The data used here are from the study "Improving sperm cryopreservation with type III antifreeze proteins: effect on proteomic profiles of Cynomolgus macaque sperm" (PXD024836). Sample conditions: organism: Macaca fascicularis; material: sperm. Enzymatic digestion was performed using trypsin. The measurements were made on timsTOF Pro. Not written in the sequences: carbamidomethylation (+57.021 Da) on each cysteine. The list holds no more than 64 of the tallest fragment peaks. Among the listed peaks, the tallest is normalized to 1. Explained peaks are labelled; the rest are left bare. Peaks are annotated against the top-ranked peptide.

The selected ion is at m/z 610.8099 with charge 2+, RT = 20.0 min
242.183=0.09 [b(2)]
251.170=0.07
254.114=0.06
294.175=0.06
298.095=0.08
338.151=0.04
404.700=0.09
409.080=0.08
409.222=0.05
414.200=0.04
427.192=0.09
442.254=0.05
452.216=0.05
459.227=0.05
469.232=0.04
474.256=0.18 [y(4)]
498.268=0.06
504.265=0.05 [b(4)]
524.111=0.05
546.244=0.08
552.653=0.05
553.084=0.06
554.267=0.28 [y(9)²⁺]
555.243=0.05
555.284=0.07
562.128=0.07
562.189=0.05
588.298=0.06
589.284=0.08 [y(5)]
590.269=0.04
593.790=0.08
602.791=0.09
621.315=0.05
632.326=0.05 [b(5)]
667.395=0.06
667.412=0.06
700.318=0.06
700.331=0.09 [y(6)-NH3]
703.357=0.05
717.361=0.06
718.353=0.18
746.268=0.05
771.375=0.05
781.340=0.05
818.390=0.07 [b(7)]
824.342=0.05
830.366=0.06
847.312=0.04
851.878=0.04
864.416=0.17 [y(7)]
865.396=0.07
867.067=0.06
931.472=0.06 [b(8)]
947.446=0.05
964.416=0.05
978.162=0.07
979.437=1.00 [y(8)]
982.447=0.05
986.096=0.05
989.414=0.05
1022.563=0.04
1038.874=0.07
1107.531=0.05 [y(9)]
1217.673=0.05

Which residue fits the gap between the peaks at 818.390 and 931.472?
Subtraction gives 113.082, which matches the residue mass of leucine or isoleucine (L/I) (113.084).

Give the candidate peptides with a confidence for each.
LKDFQDALDR
Reliability: very high, 99%

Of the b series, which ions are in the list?
b2, b4, b5, b7 and b8.

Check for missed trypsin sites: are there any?
1, on the C-terminal side of K2.

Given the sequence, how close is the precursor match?
Computed m/z 610.8171, giving -11.8 ppm error.